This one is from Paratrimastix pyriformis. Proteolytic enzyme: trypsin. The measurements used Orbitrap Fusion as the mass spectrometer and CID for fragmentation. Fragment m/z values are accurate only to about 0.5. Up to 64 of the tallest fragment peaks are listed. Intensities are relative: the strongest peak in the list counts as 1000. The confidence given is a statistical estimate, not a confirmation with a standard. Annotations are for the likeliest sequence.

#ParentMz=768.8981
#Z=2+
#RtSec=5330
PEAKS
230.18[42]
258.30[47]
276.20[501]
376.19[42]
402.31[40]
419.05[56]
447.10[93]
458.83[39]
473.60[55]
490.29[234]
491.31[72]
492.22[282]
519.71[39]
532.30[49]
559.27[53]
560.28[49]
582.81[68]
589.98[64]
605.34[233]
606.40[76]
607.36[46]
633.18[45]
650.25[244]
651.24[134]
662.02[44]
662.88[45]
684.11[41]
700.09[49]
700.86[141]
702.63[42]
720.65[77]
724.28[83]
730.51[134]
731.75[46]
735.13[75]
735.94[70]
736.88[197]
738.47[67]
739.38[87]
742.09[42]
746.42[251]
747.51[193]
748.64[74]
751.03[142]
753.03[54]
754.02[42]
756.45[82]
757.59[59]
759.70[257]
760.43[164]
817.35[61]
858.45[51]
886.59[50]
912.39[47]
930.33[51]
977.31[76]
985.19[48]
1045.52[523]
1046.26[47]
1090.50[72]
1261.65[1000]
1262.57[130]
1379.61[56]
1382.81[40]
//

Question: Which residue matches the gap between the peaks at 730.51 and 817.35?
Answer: Spacing 86.84 -> serine (S), residue mass 87.03.

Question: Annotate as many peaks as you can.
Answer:
mz,ion
276.20,y2
492.22,y4
1090.50,y10
447.10,b2
730.51,b5
817.35,b6
1045.52,b8
1261.65,b10
258.30,y2-H2O
912.39,b7-H2O
532.30,a3
759.70,parent-H2O++
1262.57,b10 13C

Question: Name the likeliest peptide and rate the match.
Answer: (tmt)-GC(cam)IGLSIDTDTR, firm, 99%

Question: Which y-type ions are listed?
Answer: y2, y4 and y10.

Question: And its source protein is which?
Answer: G-protein-coupled receptor family protein (PAPYR_76, A0ABQ8UYM0), residues 214 to 225.